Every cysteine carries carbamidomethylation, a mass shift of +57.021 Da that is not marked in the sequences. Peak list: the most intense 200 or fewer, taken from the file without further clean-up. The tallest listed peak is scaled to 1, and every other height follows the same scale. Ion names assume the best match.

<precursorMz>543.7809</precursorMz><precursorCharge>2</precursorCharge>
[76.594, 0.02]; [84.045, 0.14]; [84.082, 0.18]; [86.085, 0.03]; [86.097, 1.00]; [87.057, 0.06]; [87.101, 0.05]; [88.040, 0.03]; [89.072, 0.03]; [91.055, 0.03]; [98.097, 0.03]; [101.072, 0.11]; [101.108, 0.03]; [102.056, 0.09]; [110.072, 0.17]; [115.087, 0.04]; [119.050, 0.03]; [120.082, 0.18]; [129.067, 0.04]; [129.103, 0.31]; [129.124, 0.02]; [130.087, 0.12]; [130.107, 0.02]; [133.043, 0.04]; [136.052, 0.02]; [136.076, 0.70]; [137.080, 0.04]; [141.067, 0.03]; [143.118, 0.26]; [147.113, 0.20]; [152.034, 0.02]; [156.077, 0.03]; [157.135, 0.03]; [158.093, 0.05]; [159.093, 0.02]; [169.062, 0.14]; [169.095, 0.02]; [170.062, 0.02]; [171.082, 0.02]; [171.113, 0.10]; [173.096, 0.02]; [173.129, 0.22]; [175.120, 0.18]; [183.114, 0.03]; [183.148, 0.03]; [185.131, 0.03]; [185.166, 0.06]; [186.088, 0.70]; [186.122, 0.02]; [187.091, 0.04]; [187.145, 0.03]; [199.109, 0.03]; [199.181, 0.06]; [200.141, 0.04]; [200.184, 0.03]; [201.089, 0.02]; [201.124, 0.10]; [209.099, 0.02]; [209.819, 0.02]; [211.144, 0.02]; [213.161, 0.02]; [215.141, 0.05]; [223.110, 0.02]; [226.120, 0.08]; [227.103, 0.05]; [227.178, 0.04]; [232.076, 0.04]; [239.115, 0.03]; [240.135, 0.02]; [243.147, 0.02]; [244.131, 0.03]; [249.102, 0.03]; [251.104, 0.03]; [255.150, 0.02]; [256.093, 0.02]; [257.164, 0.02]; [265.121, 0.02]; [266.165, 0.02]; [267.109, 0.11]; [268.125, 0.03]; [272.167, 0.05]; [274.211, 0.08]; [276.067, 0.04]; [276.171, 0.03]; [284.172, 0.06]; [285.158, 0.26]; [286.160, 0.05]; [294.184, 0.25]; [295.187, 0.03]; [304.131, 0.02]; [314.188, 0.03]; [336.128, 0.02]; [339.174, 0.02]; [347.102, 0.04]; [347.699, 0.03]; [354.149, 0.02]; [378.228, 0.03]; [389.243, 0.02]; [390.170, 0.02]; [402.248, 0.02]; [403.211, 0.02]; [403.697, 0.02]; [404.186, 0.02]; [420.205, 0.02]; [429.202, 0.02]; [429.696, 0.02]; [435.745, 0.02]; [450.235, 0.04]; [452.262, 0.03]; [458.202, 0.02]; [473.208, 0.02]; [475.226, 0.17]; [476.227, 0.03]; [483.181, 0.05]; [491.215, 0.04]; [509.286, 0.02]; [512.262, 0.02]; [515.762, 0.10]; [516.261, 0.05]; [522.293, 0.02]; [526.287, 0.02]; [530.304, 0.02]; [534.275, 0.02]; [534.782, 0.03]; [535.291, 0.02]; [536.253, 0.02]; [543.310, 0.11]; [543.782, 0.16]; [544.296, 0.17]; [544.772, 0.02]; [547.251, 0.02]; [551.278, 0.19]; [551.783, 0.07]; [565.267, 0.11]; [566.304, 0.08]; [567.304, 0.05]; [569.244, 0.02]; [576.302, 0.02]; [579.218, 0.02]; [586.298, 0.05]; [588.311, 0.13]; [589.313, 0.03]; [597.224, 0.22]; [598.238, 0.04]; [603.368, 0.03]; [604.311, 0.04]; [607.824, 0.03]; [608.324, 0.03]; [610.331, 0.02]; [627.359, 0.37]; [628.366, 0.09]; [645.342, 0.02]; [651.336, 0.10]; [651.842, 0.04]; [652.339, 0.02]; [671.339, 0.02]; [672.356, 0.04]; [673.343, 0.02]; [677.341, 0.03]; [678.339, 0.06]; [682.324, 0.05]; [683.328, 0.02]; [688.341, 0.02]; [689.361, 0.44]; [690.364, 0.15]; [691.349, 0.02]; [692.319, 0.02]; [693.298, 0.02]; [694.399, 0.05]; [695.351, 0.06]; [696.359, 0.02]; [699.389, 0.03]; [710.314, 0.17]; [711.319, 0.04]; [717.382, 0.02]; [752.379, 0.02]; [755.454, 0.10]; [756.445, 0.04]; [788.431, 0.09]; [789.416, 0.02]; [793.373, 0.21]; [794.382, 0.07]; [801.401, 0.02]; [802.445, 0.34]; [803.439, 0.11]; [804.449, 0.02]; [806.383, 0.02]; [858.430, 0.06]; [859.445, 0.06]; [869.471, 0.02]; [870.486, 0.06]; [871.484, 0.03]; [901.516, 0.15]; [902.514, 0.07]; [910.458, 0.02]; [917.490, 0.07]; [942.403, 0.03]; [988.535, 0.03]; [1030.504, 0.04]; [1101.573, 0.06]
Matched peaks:
y1 +K 147.113
y4 +LFD 522.293
y5 +E 651.336
b2 +SY 251.104
b5 +KGE 565.267
y1-H2O 129.103
y1-NH3 130.087
y2-H2O 244.131
b5-H2O 547.251
a2 223.110
parent^2 543.782
immonium E-H2O 84.045
immonium K-NH3 84.082
immonium L/I 86.097
immonium D 88.040
immonium K 101.108
immonium E 102.056
immonium F 120.082
immonium Y 136.076
immonium L/I isotope 87.101
y1-H2O isotope 130.107
immonium Y isotope 137.080
y5 isotope 652.339
Best hit: SYKGELFDK
Conf.: leaning, 75%
Lower-ranked matches: SYKGELDFK [doubtful, 20%]
The order of two neighbouring residues is in doubt.
Precursor neutral mass: 1085.547 Da
Probably mixed in: HESENLYSIACDKPQQVR (4+, m/z 544.27): y1 175.120, b2 267.109, y3 402.248, y4 530.304, b5 597.224, y5 627.359, b6 710.314, y6 755.454, y7 870.486

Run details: Taxonomy: Homo sapiens. Sample conditions: material: kidney biopsy, formalin-fixed paraffin-embedded; clinical group: focal segmental glomerulosclerosis (children). Digest: trypsin. Fragmentation by HCD; spectra measured on Q Exactive HF.